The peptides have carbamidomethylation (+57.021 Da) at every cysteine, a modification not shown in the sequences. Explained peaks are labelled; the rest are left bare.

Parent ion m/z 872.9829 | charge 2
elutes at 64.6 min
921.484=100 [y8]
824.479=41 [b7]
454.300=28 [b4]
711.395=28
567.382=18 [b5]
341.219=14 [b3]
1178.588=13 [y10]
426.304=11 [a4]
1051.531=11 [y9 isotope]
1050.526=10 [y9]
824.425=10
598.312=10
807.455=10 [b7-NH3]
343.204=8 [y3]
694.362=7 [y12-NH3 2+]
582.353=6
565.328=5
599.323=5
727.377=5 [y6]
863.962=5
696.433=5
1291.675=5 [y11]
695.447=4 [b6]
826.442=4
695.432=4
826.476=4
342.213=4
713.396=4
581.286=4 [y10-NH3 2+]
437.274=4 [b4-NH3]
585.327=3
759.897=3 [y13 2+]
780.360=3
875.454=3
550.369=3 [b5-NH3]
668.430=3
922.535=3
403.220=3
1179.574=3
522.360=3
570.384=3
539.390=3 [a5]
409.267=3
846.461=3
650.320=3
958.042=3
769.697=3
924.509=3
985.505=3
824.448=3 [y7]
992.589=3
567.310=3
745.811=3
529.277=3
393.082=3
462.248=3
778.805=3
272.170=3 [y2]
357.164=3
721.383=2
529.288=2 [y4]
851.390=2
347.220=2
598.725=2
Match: LINLLQEPPPTWAPR, confident, 99%
Mods: none; Precursor error: -9.1 ppm; Intensity explained: 64%; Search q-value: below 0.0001

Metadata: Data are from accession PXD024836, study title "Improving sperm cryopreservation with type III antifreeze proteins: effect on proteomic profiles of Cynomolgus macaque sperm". Sample details: organism: Macaca fascicularis; material: sperm. Protein cleavage by trypsin. What were the spectra measured on? timsTOF Pro.